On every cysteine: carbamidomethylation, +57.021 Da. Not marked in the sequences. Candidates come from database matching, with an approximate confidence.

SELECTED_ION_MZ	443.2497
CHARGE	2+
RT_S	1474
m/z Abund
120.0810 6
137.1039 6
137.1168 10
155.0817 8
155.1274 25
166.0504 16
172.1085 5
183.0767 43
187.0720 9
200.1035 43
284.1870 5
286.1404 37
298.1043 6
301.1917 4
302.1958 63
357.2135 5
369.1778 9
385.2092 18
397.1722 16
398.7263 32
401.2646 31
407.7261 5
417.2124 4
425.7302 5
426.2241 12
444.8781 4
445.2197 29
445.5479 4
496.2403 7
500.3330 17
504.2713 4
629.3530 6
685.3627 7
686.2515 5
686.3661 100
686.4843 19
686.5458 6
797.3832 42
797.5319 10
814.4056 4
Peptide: AQGEVVFK[Label:13C(6)15N(2)]
ID confidence: 0.99
PTMs: a heavy SILAC label on K8; Monoisotopic mass: 884.4847 Da; Explained intensity: 50%; Cleavages seen: 5 of 7; Organism: Escherichia coli; Observed mass: 884.485 Da; Residues the ladder does not order: A1-Q2, G3-E4
Marked peaks: 302.1958 = y2, 200.1035 = b2, 183.0767 = b2-17, 286.1404 = internal GEV, 398.7263 = y7-18^2, 401.2646 = y3, 155.1274 = y1, 385.2092 = internal GEVV, 500.3330 = y4, 137.1168 = y1-18, 187.0720 = internal GE, 120.0810 = immonium F, 284.1870 = y2-18, 172.1085 = a2

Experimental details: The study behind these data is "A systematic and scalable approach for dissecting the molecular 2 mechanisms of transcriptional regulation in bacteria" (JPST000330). The origin of the sample is Escherichia coli. Proteins were cut into peptides with trypsin. The spectra come from LTQ Orbitrap Elite, and fragmentation was by HCD.